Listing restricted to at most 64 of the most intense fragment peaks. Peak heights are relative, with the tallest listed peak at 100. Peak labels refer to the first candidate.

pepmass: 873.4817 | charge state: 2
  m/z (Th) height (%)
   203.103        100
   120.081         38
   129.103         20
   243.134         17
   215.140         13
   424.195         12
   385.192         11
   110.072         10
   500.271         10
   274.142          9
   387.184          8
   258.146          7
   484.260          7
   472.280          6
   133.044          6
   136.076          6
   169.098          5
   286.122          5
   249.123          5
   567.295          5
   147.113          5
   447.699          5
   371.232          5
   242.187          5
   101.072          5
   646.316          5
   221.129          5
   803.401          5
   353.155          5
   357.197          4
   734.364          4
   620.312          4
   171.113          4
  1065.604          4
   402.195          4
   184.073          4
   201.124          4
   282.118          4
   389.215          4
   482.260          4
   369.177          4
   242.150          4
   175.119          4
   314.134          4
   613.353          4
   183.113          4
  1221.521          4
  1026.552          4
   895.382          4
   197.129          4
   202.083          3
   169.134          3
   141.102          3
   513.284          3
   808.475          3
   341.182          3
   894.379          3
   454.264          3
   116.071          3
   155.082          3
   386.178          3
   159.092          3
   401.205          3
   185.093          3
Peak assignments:
- 203.10: y2
- 274.14: y3
- 567.30: y11++
- 243.13: b2
- 401.21: b4
- 500.27: b5
- 613.35: b6
- 1026.55: b10
- 185.09: y2-H2O
- 482.26: b5-H2O
- 215.14: a2
- 472.28: a5
- 141.10: int. AP-CO
- 155.08: int. PG
- 169.10: int. AP
- 183.11: int. VT-H2O
- 201.12: int. VT
- 221.13: int. TF-CO
- 242.19: int. LK
- 249.12: int. TF
- 258.15: int. TGV
- 286.12: int. PGM
- 385.19: int. PGMV
- 387.18: int. ETGV
- 484.26: int. PGMVV
- 120.08: imm. F
Leading candidate: IETGVLKPGMVVTFAPS - likely
Measured neutral mass: 1744.949 Da

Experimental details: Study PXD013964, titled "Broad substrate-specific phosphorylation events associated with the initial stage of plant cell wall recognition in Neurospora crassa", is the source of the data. Sample from Neurospora crassa. Conditions of this sample: strain: FGSC 2489; genotype: wild type; medium: Vogel's salts, pre-grown on 2% sucrose; treatment: cellobiose; dose: 0.5%; time: 2 minute. The proteins underwent trypsin digestion. Instrument: Q Exactive.